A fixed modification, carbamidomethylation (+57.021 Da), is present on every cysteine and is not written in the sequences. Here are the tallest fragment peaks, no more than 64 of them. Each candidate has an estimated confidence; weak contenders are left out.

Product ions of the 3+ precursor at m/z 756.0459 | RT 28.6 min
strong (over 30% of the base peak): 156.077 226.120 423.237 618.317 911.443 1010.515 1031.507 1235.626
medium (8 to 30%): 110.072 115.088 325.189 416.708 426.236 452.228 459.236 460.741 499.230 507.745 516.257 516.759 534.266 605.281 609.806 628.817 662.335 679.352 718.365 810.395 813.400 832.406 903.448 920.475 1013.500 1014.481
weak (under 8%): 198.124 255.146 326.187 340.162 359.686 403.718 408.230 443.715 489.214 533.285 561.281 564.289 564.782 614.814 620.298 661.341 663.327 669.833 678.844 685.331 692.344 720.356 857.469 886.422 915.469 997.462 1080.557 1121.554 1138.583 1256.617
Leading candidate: NPQQHLNAQPQVTMQQPAVH (prob. 99%)
Mods: none
Calculated monoisotopic mass: 2265.1073 Da
Explained intensity: 85%
Taxon: Homo sapiens
Residues whose order the peaks leave open: N1-Q3, Q4-H5
Ions assigned: 1031.507 b9 | 911.443 y8 | 423.237 y4 | 226.120 int PQ | 618.317 y11²⁺ | 1235.626 y11 | 156.077 y1 | 1010.515 y9 | 903.448 b8 | 325.189 int PQV | 718.365 b6 | 810.395 y7 | 1014.481 b9-NH3 | 516.759 b9²⁺ iso1 | 516.257 b9²⁺ | 628.817 b11²⁺ | 609.806 y11-NH3²⁺ | 832.406 b7 | 679.352 y6 | 534.266 y5-NH3 | 662.335 y6-NH3 | 452.228 b8²⁺ | 110.072 imm H | 507.745 b9-NH3²⁺ | 416.708 b7²⁺ | 605.281 b5 | 1013.500 b9-H2O | 426.236 int PQVT | 1138.583 y10 | 564.782 b10²⁺ | 255.146 y2 | 340.162 b3 | 620.298 b11-NH3²⁺ | 886.422 b8-NH3 | 359.686 b6²⁺ | 669.833 b12-NH3²⁺ | 720.356 b13-NH3²⁺ | 198.124 int PQ-CO | 326.187 y3 | 443.715 b8-NH3²⁺ | 1121.554 y10-NH3 | 1256.617 b11 | 561.281 y10-NH3²⁺ | 489.214 int TMQQ

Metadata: Organism of origin: Homo sapiens. Spectra were acquired by HCD fragmentation.